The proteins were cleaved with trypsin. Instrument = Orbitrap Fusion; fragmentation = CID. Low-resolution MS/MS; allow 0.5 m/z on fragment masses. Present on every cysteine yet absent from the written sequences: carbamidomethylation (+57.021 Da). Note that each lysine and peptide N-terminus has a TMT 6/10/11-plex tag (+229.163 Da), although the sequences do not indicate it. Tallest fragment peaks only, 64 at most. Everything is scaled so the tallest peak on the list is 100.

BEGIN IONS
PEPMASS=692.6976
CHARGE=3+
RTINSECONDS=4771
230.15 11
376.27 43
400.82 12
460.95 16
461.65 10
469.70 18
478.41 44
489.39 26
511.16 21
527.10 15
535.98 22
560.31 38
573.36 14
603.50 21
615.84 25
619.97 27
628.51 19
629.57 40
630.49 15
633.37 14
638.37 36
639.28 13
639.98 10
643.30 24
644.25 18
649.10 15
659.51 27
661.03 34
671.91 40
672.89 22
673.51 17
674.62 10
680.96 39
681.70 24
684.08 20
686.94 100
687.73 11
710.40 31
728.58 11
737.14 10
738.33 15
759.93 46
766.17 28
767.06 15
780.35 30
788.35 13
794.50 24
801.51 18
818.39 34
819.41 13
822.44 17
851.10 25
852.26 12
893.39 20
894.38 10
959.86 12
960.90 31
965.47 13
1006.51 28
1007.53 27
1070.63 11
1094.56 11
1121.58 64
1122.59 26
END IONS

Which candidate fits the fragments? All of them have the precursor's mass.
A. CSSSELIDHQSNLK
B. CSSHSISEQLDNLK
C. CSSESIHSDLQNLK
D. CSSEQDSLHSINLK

Best fit: A
Matches (b and y ions) = 16 for A, 8 for B, 11 for C and 9 for D.

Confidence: 0.99
What each peak is: 376.27 is y1; 489.39 is y2; 603.50 is y3; 818.39 is y5; 478.41 is y6++; 1070.63 is y7; 535.98 is y7++; 649.10 is y9++; 780.35 is b5; 893.39 is b6; 1006.51 is b7; 1121.58 is b8; 629.57 is b9++; 794.50 is b12++; 851.10 is b13++; 801.51 is y5-NH3; 686.94 is precursor-H2O+++; 819.41 is y5 iso1; 894.38 is b6 iso1; 1122.59 is b8 iso1